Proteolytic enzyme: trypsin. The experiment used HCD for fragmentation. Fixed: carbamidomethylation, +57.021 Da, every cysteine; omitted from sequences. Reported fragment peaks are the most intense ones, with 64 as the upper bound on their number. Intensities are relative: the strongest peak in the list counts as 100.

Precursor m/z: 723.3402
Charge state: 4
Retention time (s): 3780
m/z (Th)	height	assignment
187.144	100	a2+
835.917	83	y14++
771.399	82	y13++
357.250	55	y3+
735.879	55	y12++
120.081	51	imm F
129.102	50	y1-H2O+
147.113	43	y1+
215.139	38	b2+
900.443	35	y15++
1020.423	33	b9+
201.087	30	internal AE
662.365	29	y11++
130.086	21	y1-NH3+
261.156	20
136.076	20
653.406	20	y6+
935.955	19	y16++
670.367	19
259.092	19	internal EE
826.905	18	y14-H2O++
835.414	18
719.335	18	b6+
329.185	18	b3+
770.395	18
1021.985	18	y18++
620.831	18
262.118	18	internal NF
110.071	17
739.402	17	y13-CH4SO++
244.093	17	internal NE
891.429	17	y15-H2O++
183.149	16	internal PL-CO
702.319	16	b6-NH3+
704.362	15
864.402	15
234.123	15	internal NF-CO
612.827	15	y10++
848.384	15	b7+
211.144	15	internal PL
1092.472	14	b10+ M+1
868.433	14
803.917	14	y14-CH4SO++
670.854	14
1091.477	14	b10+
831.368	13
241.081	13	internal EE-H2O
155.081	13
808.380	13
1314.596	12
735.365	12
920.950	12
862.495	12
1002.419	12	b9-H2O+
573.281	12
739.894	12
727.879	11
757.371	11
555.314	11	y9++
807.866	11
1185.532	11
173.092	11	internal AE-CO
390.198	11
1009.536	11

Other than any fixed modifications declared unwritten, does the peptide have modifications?
Yes, specifically oxidation on M14.

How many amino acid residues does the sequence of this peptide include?
It contains 25 residues.

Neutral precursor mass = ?
(m/z − 1.00728) × 4 = 2889.332 Da.

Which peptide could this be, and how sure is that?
{"TLNFNEEGDAEEAM[Oxidation]VDNWRPAQPLK": "secure, 99%"}

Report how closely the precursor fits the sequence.
Theoretical m/z = 723.3383, thus error = +2.7 ppm.

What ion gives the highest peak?
m/z 187.144: a2+, the first 2 residues (TL), charge 1+, minus CO.

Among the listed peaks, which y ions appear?
y1, y3, y6, y9, y10, y11, y12, y13, y14, y15, y16 and y18.